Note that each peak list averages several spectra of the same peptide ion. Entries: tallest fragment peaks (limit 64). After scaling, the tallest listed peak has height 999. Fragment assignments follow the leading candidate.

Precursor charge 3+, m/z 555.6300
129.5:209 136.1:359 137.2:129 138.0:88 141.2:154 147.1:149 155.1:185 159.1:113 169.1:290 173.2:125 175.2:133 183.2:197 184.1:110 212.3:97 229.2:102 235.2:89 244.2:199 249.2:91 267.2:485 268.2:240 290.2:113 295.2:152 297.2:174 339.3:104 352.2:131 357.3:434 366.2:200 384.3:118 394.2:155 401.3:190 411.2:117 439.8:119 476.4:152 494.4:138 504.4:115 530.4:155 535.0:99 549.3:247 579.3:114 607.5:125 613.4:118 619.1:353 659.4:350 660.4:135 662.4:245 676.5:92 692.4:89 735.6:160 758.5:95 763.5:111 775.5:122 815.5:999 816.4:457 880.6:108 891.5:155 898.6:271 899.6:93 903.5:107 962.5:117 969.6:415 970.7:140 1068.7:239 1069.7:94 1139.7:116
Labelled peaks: y3 = 357.3; y8 = 969.6; immonium Y = 136.1; y11 2+ = 619.1; y7 = 898.6; y9 = 1068.7; b2-H2O = 183.2; a4 = 401.3; b3-H2O = 297.2; y6 = 735.6; y4-H2O = 476.4; y1 = 147.1; y8 M+1 = 970.7; y4 = 494.4; a2 = 173.2; y5 = 607.5; b8 2+ = 384.3; b4-H2O = 411.2; y10 = 1139.7; b6-H2O = 579.3; y9 2+ = 535.0; y9 M+1 = 1069.7; y7 M+1 = 899.6
Putative IDs:
  EANNPAVAYQLHPLK: near certain
Chemical formula: C75H117N21O22
Monoisotopic mass: 1663.8682 Da
Explained intensity: 37%
Bond coverage: 10 of 14
Residues whose order the peaks leave open: E1-N4, P13-L14

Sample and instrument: Sampled organism(s): Zea mays. Ions fragmented via HCD. Fragment tolerance: 0.5 m/z.